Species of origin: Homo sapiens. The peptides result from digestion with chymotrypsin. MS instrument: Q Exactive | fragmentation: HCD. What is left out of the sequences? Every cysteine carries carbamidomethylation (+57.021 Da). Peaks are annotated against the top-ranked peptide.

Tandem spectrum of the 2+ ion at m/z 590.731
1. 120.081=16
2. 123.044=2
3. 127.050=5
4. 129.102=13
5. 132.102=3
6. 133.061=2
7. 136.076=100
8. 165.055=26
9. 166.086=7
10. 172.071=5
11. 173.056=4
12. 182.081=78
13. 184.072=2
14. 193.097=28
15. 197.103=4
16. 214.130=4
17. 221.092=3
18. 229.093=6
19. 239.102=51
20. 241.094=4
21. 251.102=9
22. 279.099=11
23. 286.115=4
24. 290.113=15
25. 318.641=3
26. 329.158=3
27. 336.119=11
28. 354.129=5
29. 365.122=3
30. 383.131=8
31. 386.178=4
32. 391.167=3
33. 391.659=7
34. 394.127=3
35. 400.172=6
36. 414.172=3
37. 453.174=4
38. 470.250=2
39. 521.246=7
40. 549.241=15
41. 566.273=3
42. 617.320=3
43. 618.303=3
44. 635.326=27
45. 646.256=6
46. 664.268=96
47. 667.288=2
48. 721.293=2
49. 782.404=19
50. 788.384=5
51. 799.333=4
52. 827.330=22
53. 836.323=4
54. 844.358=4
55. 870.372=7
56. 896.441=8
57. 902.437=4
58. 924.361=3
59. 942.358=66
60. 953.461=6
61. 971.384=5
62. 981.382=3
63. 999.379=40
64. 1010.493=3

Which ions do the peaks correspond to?
immonium Y	136.08
b6	664.27
y1	182.08
b8	942.36
y2	239.10
b9	999.38
b7	827.33
b5	549.24
y3-H2O	336.12
int YD	279.10
int YD-CO	251.10
a5	521.25
b6-H2O	646.26
a9	971.38
y3	354.13
b2	214.13
b2-NH3	197.10
a7	799.33
b4	386.18
int DG	173.06
b7^2	414.17
b3	329.16
y2-H2O	221.09
int DYD	394.13

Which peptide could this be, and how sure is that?
- GRDGYDYDGY	secure

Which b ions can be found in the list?
b2, b3, b4, b5, b6, b7, b8 and b9.

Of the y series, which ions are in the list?
y1, y2 and y3.